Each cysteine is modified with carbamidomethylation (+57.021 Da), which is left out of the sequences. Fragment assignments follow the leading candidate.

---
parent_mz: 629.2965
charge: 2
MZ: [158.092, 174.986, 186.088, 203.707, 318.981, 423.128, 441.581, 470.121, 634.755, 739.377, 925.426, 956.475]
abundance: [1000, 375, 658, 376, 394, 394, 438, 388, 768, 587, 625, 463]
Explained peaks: y6 739.377; y8 925.426; b2 186.088; a2 158.092
Peptide candidates:
* NAFGEVTNYSR, probability 90%
PTMs: none
Formula: C54H80N16O19
Precursor error: -0.1 ppm
Matched intensity: 44%
Measured neutral mass: 1256.578 Da

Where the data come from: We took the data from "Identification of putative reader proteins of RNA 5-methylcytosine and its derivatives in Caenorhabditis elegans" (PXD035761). The material is from Caenorhabditis elegans. Sample details: material: whole worm lysate, RNA bait pulldown; time: gravid adult; medium: NGM plates with E. coli HB101. Proteins were digested with trypsin. Acquired on Q Exactive. The software merged each recognised isotope cluster into one peak at charge 1.